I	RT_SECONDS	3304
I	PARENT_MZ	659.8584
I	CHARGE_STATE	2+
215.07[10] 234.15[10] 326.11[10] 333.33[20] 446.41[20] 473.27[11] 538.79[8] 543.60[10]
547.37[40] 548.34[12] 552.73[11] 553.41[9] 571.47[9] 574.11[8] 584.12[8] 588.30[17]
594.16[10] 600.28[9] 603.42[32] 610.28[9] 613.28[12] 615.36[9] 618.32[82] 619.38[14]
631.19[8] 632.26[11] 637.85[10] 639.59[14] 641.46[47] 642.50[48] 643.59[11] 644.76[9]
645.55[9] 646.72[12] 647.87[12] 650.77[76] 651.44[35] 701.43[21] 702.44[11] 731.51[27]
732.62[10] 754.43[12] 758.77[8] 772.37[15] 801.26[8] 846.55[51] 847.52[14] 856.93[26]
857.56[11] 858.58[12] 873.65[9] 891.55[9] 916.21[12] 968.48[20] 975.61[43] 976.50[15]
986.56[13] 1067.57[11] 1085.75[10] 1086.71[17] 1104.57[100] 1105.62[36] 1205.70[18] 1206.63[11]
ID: ITEEDIATIVSK
Confidence in the match: 0.99
Mods: none
Chemical formula: C57H99N13O22
Monoisotopic mass: 1317.7028 Da
Precursor mass error: -0.4 ppm
Fragment ions:
215.07,b2
234.15,y2
333.33,y3
446.41,y4
473.27,b4
547.37,y5
548.34,y5 iso1
588.30,b5
603.42,y11 2+
618.32,y6
619.38,y6 iso1
650.77,p-H2O 2+
701.43,b6
702.44,b6 iso1
731.51,y7
732.62,y7 iso1
754.43,b7-H2O
772.37,b7
846.55,y8
847.52,y8 iso1
968.48,b9-H2O
975.61,y9
976.50,y9 iso1
986.56,b9
1067.57,b10-H2O
1085.75,b10
1104.57,y10
1105.62,y10 iso1
1205.70,y11
1206.63,y11 iso1

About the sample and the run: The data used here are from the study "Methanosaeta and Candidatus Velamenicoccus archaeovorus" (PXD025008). Recorded for this sample: run type: fraction series; organism: Methanosaeta and Candidatus Velamenicoccus archaeovorus (enrichment culture); material: cells; medium: methanogenic medium with limonene as carbon source; fraction: gel slice 02. The peptides come from proteins digested with trypsin. Spectra were recorded on LTQ Orbitrap Velos using CID fragmentation. Fragment tolerance: 0.5 m/z.